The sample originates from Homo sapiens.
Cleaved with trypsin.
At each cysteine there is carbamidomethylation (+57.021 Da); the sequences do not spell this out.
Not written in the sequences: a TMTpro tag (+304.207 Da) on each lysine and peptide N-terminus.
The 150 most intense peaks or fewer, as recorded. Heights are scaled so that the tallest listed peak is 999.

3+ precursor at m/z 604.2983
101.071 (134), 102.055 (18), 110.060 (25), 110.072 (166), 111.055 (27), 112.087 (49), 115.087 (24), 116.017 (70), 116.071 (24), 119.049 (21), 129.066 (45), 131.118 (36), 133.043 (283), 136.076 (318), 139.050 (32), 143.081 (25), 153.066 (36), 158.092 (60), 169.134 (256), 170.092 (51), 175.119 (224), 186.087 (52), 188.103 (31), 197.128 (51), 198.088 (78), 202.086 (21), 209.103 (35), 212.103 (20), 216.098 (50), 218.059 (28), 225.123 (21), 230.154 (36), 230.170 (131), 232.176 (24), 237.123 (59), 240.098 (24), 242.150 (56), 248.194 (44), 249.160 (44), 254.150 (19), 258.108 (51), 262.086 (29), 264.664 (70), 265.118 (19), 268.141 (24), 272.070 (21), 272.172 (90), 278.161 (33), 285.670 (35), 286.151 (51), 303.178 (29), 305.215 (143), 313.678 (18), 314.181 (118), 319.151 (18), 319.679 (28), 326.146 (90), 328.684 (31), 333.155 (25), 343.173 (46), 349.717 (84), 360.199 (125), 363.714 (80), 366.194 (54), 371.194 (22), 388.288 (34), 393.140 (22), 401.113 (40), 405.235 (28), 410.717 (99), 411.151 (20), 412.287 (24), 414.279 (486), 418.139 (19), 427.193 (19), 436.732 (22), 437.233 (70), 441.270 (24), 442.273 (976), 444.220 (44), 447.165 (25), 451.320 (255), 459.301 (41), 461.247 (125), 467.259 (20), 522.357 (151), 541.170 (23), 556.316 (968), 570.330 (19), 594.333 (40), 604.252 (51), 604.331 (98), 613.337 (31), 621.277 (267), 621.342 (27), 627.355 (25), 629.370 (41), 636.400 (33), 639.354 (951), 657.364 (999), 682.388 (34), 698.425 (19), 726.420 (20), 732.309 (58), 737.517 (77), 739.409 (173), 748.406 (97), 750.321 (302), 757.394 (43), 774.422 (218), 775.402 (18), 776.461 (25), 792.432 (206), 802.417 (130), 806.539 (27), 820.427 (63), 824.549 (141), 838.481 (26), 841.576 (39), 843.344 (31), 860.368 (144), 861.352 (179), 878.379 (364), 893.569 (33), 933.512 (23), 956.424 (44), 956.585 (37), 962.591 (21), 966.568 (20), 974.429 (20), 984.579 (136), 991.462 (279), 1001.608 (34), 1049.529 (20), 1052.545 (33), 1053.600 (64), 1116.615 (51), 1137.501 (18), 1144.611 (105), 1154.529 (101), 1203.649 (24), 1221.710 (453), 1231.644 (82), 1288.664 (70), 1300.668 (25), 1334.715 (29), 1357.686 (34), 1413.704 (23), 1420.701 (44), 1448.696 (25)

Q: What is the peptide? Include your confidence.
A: HNTYLQECTGQR
ID confidence: near certain
Other candidates: none in contention

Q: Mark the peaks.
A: 101.071 immonium Q | 102.055 immonium E | 110.072 immonium H | 112.087 immonium R-NH3 | 133.043 immonium C(cam) | 136.076 immonium Y | 158.092 y1-NH3 | 175.119 y1 | 186.087 int. GQ | 188.103 int. NT-CO | 198.088 int. NT-H2O | 216.098 int. NT | 237.123 int. TY-CO | 240.098 int. QE-H2O | 242.150 int. LQ | 258.108 int. QE | 262.086 int. CT | 265.118 int. TY | 286.151 y2-NH3 | 303.178 y2 | 305.215 tag ion | 343.173 y3-NH3 | 360.199 y3 | 371.194 int. LQE | 410.717 b4^2+ | 414.279 a1 | 418.139 int. QEC | 442.273 b1 | 444.220 y4-NH3 | 447.165 int. CTGQ | 461.247 y4 | 467.259 b5^2+ | 556.316 b2 | 621.277 y5 | 629.370 a3 | 639.354 b3-H2O | 657.364 b3 | 732.309 y6-H2O | 750.321 y6 | 792.432 a4 | 802.417 b4-H2O | 820.427 b4 | 860.368 y7-H2O | 861.352 y7-NH3 | 878.379 y7 | 933.512 b5 | 974.429 y8-NH3 | 991.462 y8 | 1137.501 y9-NH3 | 1154.529 y9

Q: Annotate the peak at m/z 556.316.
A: That's b2 at m/z 556.316, in other words the first 2 residues (HN), charge 1+.

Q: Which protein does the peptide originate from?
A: E3 ubiquitin-protein ligase UBR4 (UBR4, Q5T4S7), residues 4939 to 4950.